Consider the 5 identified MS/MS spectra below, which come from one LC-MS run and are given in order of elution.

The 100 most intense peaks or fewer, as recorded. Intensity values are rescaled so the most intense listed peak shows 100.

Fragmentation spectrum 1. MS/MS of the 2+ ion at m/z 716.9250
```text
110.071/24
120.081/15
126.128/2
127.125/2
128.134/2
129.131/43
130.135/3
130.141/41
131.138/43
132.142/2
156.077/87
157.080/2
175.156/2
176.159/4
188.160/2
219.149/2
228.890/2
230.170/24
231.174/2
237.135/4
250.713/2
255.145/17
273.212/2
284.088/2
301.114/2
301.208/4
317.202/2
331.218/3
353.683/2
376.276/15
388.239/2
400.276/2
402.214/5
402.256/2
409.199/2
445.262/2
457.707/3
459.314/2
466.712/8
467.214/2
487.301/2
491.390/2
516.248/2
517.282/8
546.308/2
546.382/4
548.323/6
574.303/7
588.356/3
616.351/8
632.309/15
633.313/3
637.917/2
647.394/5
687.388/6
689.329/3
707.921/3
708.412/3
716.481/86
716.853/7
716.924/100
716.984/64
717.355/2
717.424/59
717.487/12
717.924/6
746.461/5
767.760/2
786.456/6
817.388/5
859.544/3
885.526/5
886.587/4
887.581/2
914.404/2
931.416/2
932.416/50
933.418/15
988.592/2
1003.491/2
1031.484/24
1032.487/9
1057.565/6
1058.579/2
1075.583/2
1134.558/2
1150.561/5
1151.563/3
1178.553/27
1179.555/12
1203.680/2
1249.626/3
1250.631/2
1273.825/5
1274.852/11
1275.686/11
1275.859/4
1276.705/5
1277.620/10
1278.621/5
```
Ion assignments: 126.13 is tag reporter; 127.13 is tag reporter; 128.13 is tag reporter; 129.13 is tag reporter; 130.14 is tag reporter; 130.14 is tag reporter; 131.14 is tag reporter; 132.14 is tag reporter iso1; 230.17 is whole tag; 231.17 is whole tag iso1; 317.20 is b1; 376.28 is y1; 445.26 is b2; 546.31 is a3; 548.32 is y3; 574.30 is b3; 647.39 is y4; 687.39 is b4; 707.92 is p-H2O^2; 708.41 is p-NH3^2; 716.92 is p^2; 717.42 is p^2 iso1; 717.92 is p^2 iso2; 746.46 is y5; 786.46 is b5; 859.54 is y6; 885.53 is b6; 988.59 is y7; 1057.57 is b8
Peptide call: [TMT6plex]-SQEIVVGDK[TMT6plex]
Posterior probability: 0.90
Calculated mass: 1431.8339 Da
Precursor error: +1.1 ppm
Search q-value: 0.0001
Source protein: DUF2187 domain-containing protein (BWR10_11290, A0A0D6U6E4)

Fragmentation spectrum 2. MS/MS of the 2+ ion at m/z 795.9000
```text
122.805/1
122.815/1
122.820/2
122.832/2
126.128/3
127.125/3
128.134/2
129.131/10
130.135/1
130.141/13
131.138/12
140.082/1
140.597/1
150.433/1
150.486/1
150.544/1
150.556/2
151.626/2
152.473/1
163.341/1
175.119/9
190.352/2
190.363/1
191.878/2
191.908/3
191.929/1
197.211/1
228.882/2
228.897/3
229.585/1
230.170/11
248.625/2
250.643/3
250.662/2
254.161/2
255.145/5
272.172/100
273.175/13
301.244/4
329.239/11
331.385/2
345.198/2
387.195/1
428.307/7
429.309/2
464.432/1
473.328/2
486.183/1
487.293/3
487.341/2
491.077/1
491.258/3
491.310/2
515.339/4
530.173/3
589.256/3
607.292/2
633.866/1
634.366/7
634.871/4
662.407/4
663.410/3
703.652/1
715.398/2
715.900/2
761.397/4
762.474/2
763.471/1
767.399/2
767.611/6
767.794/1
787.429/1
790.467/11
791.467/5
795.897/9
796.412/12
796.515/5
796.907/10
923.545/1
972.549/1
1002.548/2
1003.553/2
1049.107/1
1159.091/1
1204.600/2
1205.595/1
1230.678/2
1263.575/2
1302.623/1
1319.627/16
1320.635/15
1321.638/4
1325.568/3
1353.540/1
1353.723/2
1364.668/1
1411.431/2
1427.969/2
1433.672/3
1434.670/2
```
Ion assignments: 126.13 is tag reporter; 127.13 is tag reporter; 128.13 is tag reporter; 129.13 is tag reporter; 130.14 is tag reporter; 130.14 is tag reporter; 131.14 is tag reporter; 175.12 is y1; 230.17 is whole tag; 254.16 is y2-H2O; 255.15 is y2-NH3; 272.17 is y2; 273.18 is y2 iso1; 301.24 is a1; 329.24 is b1; 387.20 is y3; 428.31 is b2; 429.31 is b2 iso1; 487.34 is a3; 515.34 is b3; 530.17 is int. PDSDD; 589.26 is y5; 662.41 is b4; 663.41 is b4 iso1; 762.47 is a5; 763.47 is a5 iso1; 790.47 is b5; 791.47 is b5 iso1; 795.90 is p^2; 1002.55 is b7; 1003.55 is b7 iso1; 1204.60 is b9; 1205.60 is b9 iso1; 1319.63 is b10; 1320.64 is b10 iso1; 1321.64 is b10 iso2
Peptide call: [TMT6plex]-VVSFQPDSDDPR
Posterior probability: 0.99
Calculated mass: 1589.7888 Da
Precursor error: -2.1 ppm
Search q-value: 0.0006
Source protein: XRE family transcriptional regulator (E6L36_09310, A0AB74IDC4)

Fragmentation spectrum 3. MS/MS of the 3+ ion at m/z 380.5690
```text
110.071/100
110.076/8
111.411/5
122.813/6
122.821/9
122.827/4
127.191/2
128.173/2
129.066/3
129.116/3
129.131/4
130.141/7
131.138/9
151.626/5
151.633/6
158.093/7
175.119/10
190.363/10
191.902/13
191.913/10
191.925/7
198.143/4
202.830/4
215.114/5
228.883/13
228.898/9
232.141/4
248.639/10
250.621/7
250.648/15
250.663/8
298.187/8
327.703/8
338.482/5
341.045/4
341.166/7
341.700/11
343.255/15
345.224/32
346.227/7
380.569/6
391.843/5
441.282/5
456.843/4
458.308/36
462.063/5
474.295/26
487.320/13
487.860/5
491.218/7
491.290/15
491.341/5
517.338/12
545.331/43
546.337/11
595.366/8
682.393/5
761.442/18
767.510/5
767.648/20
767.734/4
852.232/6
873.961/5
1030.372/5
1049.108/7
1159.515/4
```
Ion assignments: 110.07 is H immonium; 129.13 is tag reporter; 130.14 is tag reporter; 131.14 is tag reporter; 158.09 is y1-NH3; 175.12 is y1; 215.11 is y2-NH3; 232.14 is y2; 298.19 is y5^2; 341.70 is b4^2; 343.26 is b1; 345.22 is y3; 346.23 is y3 iso1; 380.57 is p^3; 441.28 is y4-NH3; 458.31 is y4; 474.30 is b2; 517.34 is a3; 545.33 is b3; 546.34 is b3 iso1; 595.37 is y5; 682.39 is b4
Peptide call: [TMT6plex]-IMAHLLGR
Posterior probability: 0.99
Calculated mass: 1138.6848 Da
Precursor error: +0.3 ppm
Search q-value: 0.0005
Source protein: Phosphoenolpyruvate-protein phosphotransferase (ptsP, A0AAP8LWJ1)

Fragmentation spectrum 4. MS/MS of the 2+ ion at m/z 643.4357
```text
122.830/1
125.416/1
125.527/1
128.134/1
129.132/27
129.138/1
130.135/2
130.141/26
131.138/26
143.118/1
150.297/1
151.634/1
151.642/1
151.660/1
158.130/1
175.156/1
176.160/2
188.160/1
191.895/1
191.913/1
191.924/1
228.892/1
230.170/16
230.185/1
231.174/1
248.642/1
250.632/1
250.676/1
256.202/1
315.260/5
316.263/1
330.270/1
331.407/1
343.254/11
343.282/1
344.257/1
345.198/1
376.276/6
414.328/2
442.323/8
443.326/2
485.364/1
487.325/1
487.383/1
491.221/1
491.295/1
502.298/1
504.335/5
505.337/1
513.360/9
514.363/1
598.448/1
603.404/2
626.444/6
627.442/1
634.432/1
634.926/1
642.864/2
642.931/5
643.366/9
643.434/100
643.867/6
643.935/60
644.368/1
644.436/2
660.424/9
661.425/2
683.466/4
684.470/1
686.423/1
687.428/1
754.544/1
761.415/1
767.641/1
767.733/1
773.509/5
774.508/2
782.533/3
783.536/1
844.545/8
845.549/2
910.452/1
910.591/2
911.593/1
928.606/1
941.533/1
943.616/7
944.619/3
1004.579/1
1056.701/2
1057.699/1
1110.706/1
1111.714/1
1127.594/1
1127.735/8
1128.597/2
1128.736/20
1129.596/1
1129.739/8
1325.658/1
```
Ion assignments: 128.13 is tag reporter; 129.13 is tag reporter; 129.14 is tag reporter; 130.14 is tag reporter; 130.14 is tag reporter; 131.14 is tag reporter; 230.17 is whole tag; 231.17 is whole tag iso1; 315.26 is a1; 316.26 is a1 iso1; 343.25 is b1; 344.26 is b1 iso1; 376.28 is y1; 414.33 is a2; 442.32 is b2; 443.33 is b2 iso1; 485.36 is a3; 504.34 is y2; 505.34 is y2 iso1; 513.36 is b3; 514.36 is b3 iso1; 598.45 is a4; 603.40 is y3; 626.44 is b4; 627.44 is b4 iso1; 634.43 is p-H2O^2; 634.93 is p-NH3^2; 643.43 is p^2; 643.94 is p^2 iso1; 644.44 is p^2 iso2; 660.42 is y4; 661.43 is y4 iso1; 683.47 is b5; 684.47 is b5 iso1; 754.54 is a6; 773.51 is y5; 774.51 is y5 iso1; 782.53 is b6; 783.54 is b6 iso1; 844.55 is y6; 845.55 is y6 iso1; 910.59 is b7; 911.59 is b7 iso1; 943.62 is y7; 944.62 is y7 iso1
Peptide call: [TMT6plex]-LVALGVQK[TMT6plex]
Posterior probability: 0.99
Calculated mass: 1284.8535 Da
Precursor error: +2.6 ppm
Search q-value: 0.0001
Source protein: site-specific DNA-methyltransferase (adenine-specific) (BWR10_10020, A0AAX0JZ31)

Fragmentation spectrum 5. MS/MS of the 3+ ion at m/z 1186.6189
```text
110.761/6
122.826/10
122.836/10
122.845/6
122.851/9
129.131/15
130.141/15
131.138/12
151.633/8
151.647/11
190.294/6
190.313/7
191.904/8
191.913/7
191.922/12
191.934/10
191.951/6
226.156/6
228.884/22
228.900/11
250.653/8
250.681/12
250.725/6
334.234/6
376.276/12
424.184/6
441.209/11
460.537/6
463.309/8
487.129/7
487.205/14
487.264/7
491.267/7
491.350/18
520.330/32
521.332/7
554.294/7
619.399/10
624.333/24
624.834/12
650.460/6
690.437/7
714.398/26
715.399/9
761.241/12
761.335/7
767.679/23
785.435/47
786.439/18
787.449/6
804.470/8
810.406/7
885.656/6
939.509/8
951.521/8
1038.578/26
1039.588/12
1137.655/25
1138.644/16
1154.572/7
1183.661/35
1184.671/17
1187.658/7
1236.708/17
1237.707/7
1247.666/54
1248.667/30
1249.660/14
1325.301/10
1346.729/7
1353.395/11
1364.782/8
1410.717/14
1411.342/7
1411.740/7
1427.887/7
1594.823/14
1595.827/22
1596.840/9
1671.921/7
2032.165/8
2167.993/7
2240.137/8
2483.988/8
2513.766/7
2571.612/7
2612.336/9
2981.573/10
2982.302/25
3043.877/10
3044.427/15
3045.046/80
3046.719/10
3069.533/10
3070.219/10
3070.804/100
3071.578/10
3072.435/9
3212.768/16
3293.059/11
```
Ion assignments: 129.13 is tag reporter; 130.14 is tag reporter; 131.14 is tag reporter; 376.28 is y1; 441.21 is int. PSQQ; 463.31 is y2; 520.33 is y3; 521.33 is y3 iso1; 554.29 is int. PSQQL; 619.40 is y4; 624.33 is y10^2; 624.83 is y10^2 iso1; 690.44 is y5; 714.40 is b5; 715.40 is b5 iso1; 785.44 is b6; 786.44 is b6 iso1; 787.45 is b6 iso2; 804.47 is y6; 939.51 is b8; 951.52 is y7; 1038.58 is b9; 1039.59 is b9 iso1; 1137.66 is b10; 1183.66 is y10-CH4SO; 1184.67 is y10-CH4SO iso1; 1236.71 is b11; 1237.71 is b11 iso1; 1247.67 is y10; 1248.67 is y10 iso1; 1249.66 is y10 iso2; 1346.73 is y11-CH4SO; 1364.78 is b12; 1410.72 is y11; 1594.82 is b14; 1595.83 is b14 iso1; 1596.84 is b14 iso2
Peptide call: [TMT6plex]-AALNDAPGVVVQDDPSQQLYPQAM[Oxidation]NAVGSK[TMT6plex]
Posterior probability: 0.99
Calculated mass: 3556.8237 Da
Precursor error: +3.1 ppm
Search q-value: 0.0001
Source protein: Aspartate-semialdehyde dehydrogenase (asd, A0AAX0K5G2)

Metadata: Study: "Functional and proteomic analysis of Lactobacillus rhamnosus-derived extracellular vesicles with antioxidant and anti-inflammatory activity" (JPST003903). The specimen is from Lacticaseibacillus rhamnosus. Sample conditions: strain: BS-Pro-8 (KCTC 15876BP); material: bacterial vesicles (extracellular vesicles and cell-derived vesicles, pooled); method: TMT 6-plex, nano-LC C18, Orbitrap Exploris 480; tmt channels: extracellular vesicles and cell-derived vesicles. Proteins were digested with trypsin. The peptide ions were fragmented by HCD.